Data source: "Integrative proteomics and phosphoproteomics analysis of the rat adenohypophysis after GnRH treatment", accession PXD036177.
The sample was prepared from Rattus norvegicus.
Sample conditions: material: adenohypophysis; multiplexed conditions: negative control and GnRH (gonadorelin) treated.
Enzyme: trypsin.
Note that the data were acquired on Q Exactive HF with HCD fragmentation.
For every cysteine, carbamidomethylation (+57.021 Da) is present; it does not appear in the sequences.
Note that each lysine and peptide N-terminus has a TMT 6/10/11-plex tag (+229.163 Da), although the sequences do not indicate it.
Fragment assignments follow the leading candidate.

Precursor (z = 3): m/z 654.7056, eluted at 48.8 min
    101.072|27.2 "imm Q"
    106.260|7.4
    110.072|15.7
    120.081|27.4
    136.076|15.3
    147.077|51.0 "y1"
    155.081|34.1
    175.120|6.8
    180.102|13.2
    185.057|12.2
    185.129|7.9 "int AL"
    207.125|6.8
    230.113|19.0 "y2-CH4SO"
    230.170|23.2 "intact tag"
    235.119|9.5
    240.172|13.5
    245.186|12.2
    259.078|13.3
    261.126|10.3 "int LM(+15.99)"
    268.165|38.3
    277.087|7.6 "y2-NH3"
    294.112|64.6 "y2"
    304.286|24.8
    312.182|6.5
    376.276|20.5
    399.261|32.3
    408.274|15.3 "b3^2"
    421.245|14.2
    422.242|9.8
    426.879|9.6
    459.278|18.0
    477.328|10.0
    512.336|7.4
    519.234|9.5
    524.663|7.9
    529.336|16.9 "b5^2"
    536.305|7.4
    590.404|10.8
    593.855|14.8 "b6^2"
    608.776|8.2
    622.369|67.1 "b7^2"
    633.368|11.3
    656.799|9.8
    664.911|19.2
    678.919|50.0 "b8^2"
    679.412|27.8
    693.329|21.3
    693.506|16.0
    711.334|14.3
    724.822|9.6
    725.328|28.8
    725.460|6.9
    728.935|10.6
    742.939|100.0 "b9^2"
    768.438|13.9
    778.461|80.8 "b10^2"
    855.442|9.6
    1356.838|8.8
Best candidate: LKDLEEGIQALM(+15.99)Q [99%]
Mods: oxidation on M12
Formula: C80[13C]8H150N18[15N]2O27S
Monoisotopic mass: 1961.0909 Da
Mass error: +2.1 ppm
Explained intensity: 47%
Organism: Rattus norvegicus
Neutral mass: 1961.095 Da
Cleavage: one end was not made by the enzyme